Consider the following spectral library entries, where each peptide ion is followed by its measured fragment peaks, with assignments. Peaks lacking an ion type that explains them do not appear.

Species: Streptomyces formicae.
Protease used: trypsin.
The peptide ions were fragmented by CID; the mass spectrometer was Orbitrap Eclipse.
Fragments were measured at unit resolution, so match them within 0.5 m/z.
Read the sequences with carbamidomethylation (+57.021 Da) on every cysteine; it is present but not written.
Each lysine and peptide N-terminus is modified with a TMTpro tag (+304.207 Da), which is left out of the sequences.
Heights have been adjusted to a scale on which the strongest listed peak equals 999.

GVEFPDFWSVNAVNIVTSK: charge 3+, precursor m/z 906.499
451.35 777 y1
452.33 152 y1 isotope
538.31 477 y2
539.32 98 y2 isotope
639.35 623 y3
640.37 258 y3 isotope
737.37 135 b4
738.49 676 y4
739.47 399 y4 isotope
827.84 727 b12^2+
833.48 82 y5-H2O
851.59 113 y5
965.55 349 y6
966.49 177 y6 isotope
990.48 897 b15^2+
991.50 999 y15^2+
1040.48 826 b16^2+
1091.00 473 b17^2+
1096.60 136 b7
1097.58 119 b7 isotope
1125.56 788 b18-H2O^2+
1468.66 112 b10
Match confidence: 99%

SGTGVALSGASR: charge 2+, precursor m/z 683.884
392.24 145 b1
449.26 58 b2
477.31 95 y5
550.26 102 b3
590.32 71 y6
607.36 103 b4
661.31 126 y7
674.98 999 p-H2O^2+
706.42 203 b5
777.40 267 b6
817.47 158 y9
890.53 270 b7
918.47 87 y10
975.51 336 y11
976.52 66 y11 isotope
977.53 135 b8
1105.55 108 b10
1192.63 161 b11
1193.63 51 b11 isotope
Match confidence: 99%

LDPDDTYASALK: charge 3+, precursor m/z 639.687
451.32 715 y1
452.32 80 y1 isotope
481.22 24 b6^2+
533.37 22 b2
546.43 21 y2-H2O
553.92 218 b7-H2O^2+
562.76 199 b7^2+
564.42 679 y2
565.39 111 y2 isotope
589.28 27 b8-H2O^2+
598.31 296 b8^2+
668.35 999 b10-H2O^2+
677.33 241 b10^2+
722.56 63 y4
723.58 21 y4 isotope
724.84 32 b11-H2O^2+
733.93 607 b11^2+
793.58 37 y5
961.52 64 b6
962.45 19 b6 isotope
1124.59 21 b7
Match confidence: 99%

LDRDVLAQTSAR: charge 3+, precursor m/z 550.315
175.11 118 y1
345.21 170 b3^2+
402.71 655 b4^2+
434.18 173 y4
508.70 180 b6^2+
533.32 656 b2
534.27 93 b2 isotope
535.47 233 b7-H2O^2+
558.81 744 y10^2+
562.24 150 y5
608.31 148 b8^2+
633.33 280 y6
658.85 142 b9^2+
693.36 193 b10-H2O^2+
702.29 247 b10^2+
728.89 306 b11-H2O^2+
737.88 292 b11^2+
746.34 999 y7
787.38 181 b4-NH3
845.47 284 y8
886.46 140 b5-NH3
942.46 198 y9-H2O
Match confidence: 99%